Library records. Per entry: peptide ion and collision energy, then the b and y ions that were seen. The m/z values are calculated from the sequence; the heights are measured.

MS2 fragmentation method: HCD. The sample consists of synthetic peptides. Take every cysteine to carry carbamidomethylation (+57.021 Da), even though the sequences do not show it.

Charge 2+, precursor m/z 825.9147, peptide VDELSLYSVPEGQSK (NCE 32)
215.103 <0.200> (b2)
234.145 <0.050> (y2)
344.145 <0.270> (b3)
362.203 <0.020> (y3)
419.225 <0.140> (y4)
457.229 <0.050> (b4)
544.261 <0.040> (b5)
548.267 <0.020> (y5)
645.320 <1.000> (y6)
657.345 <0.030> (b6)
744.389 <0.130> (y7)
831.421 <0.250> (y8)
994.484 <0.310> (y9)
1107.568 <0.110> (y10)
1194.600 <0.180> (y11)
1307.684 <0.020> (y12)

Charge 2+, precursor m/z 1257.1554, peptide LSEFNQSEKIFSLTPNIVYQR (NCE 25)
175.119 <0.140> (y1)
303.178 <0.090> (y2)
466.241 <0.260> (y3)
477.234 <0.060> (b4)
565.309 <0.170> (y4)
591.277 <0.070> (b5)
678.393 <0.040> (y5)
719.336 <0.130> (b6)
854.475 <0.050> (y14²⁺)
889.489 <1.000> (y7)
935.411 <0.120> (b8)
962.020 <0.100> (y16²⁺)
990.537 <0.680> (y8)
1019.042 <0.160> (y17²⁺)
1063.505 <0.180> (b9)
1092.576 <0.220> (y18²⁺)
1103.621 <0.190> (y9)
1157.097 <0.130> (y19²⁺)
1176.589 <0.590> (b10)
1190.653 <0.570> (y10)
1200.613 <0.140> (y20²⁺)
1323.658 <0.220> (b11)
1337.721 <0.790> (y11)
1410.690 <0.090> (b12)
1450.805 <0.390> (y12)
1523.774 <0.200> (b13)
1578.900 <0.200> (y13)
1624.822 <0.300> (b14)
1707.943 <0.090> (y14)
1794.975 <0.080> (y15)

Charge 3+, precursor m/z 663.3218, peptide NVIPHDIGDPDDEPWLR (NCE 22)
175.119 <0.060> (y1)
214.119 <0.560> (b2)
286.171 <0.240> (y4²⁺)
288.203 <0.020> (y2)
327.203 <0.200> (b3)
423.727 <0.010> (b8²⁺)
474.282 <0.030> (y3)
481.241 <0.060> (b9²⁺)
514.246 <1.000> (y8²⁺)
571.335 <0.460> (y4)
571.759 <0.050> (y9²⁺)
587.280 <0.040> (b11²⁺)
600.270 <0.010> (y10²⁺)
644.794 <0.040> (b12²⁺)
676.341 <0.020> (b6)
700.378 <0.120> (y5)
709.315 <0.070> (b13²⁺)
757.842 <0.010> (b14²⁺)
782.855 <0.160> (y13²⁺)
789.425 <0.040> (b7)
815.405 <0.150> (y6)
831.381 <0.580> (y14²⁺)
846.447 <0.030> (b8)
887.923 <1.000> (y15²⁺)
907.423 <0.010> (b16²⁺)
930.432 <0.080> (y7)
937.458 <0.030> (y16²⁺)
961.474 <0.370> (b9)
1027.484 <0.190> (y8)
1173.553 <0.020> (b11)
1199.533 <0.030> (y10)
1288.580 <0.010> (b12)
1312.617 <0.010> (y11)
1417.623 <0.030> (b13)
1427.644 <0.010> (y12)

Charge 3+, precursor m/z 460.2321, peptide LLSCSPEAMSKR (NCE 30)
175.119 <0.140> (y1)
227.175 <0.260> (b2)
261.147 <0.010> (y4²⁺)
296.665 <0.050> (y5²⁺)
303.214 <0.030> (y2)
314.207 <0.020> (b3)
390.246 <0.140> (y3)
409.713 <0.540> (y7²⁺)
453.229 <0.450> (y8²⁺)
521.286 <0.170> (y4)
533.244 <0.220> (y9²⁺)
576.760 <0.830> (y10²⁺)
592.324 <0.320> (y5)
633.302 <0.200> (y11²⁺)
721.366 <0.130> (y6)
818.419 <1.000> (y7)
905.451 <0.630> (y8)
1065.482 <0.030> (y9)
1152.514 <0.010> (y10)

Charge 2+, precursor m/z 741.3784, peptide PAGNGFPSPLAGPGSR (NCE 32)
169.097 <0.190> (b2)
175.119 <0.150> (y1)
226.119 <0.120> (b3)
340.162 <0.070> (b4)
377.714 <0.020> (y8²⁺)
397.183 <0.020> (b5)
416.225 <0.030> (y4)
469.756 <0.020> (y10²⁺)
473.247 <0.100> (y5)
544.251 <0.090> (b6)
657.368 <0.020> (y7)
754.421 <0.150> (y8)
841.453 <0.080> (y9)
938.505 <1.000> (y10)
1009.510 <0.020> (b11)
1085.574 <0.070> (y11)
1142.595 <0.080> (y12)
1256.638 <0.030> (y13)
1313.660 <0.100> (y14)
1384.697 <0.040> (y15)

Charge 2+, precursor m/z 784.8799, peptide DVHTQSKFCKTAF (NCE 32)
166.086 <0.140> (y1)
338.171 <0.070> (y3)
352.162 <1.000> (b3)
453.209 <0.290> (b4)
466.266 <0.210> (y4)
581.268 <0.180> (b5)
609.303 <0.100> (y10²⁺)
616.298 <0.400> (b10²⁺)
626.297 <0.100> (y5)
666.822 <0.490> (b11²⁺)
668.300 <0.110> (b6)
677.832 <0.510> (y11²⁺)
702.340 <0.520> (b12²⁺)
727.366 <0.100> (y12²⁺)
773.365 <0.090> (y6)
796.395 <0.110> (b7)
901.460 <0.050> (y7)
943.463 <0.080> (b8)
988.492 <0.170> (y8)
1103.494 <0.100> (b9)
1116.551 <0.130> (y9)
1217.598 <0.250> (y10)
1231.589 <0.070> (b10)

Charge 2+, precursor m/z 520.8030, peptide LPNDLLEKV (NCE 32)
118.086 <0.100> (y1)
211.144 <0.060> (b2)
246.181 <0.150> (y2)
375.224 <0.070> (y3)
440.214 <0.200> (b4)
464.261 <1.000> (y8²⁺)
488.308 <0.090> (y4)
553.298 <0.150> (b5)
601.392 <0.070> (y5)
666.382 <0.070> (b6)
716.419 <0.090> (y6)
795.425 <0.100> (b7)
830.462 <0.300> (y7)
923.520 <0.020> (b8)
927.515 <0.370> (y8)